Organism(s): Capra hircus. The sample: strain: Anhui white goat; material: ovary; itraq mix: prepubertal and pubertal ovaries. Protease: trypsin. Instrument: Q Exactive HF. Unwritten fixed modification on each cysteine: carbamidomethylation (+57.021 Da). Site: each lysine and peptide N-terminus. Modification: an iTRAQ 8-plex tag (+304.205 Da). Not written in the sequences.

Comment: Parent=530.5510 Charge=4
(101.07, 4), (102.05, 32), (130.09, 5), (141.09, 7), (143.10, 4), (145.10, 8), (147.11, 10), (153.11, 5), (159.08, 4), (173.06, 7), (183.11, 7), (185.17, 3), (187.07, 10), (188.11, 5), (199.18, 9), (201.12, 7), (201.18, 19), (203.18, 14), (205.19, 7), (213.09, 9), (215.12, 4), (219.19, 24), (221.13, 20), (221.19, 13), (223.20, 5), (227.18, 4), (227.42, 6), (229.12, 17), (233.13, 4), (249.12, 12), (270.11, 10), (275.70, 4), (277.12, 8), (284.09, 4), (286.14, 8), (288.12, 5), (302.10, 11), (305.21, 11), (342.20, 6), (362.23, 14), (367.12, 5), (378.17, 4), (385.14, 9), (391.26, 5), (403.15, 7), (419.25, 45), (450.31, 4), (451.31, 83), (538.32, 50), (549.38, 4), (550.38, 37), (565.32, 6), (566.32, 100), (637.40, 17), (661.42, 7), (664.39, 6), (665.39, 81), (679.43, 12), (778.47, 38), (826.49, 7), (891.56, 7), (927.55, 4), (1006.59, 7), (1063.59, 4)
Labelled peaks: y1 +K (451.31); y2 +V (550.38); y2++ (275.70); y3 +E (679.43); y4 +F (826.49); y5 +T (927.55); b1 +G (362.23); b2 +G (419.25); b3 +F (566.32); b4 +V (665.39); b5 +L (778.47); b6 +L (891.56); b7 +D (1006.59); b8 +G (1063.59); y3-H2O (661.42); a2 (391.26); a3 (538.32); a4 (637.40); int. GE-CO (159.08); int. DG (173.06); int. GE (187.07); int. LL-CO (199.18); int. LL (227.18); int. LD (229.12); int. GET-H2O (270.11); int. DGE-H2O (284.09); int. LDG (286.14); int. GET (288.12); int. DGE (302.10); int. LLD (342.20); int. ETF (378.17); immonium E (102.05)
Candidates, best first: {"GGFVLLDGETFEVK": "very high"}
Modifications: only the fixed ones
Share of listed intensity explained: 71%
Neutral mass: 2118.175 Da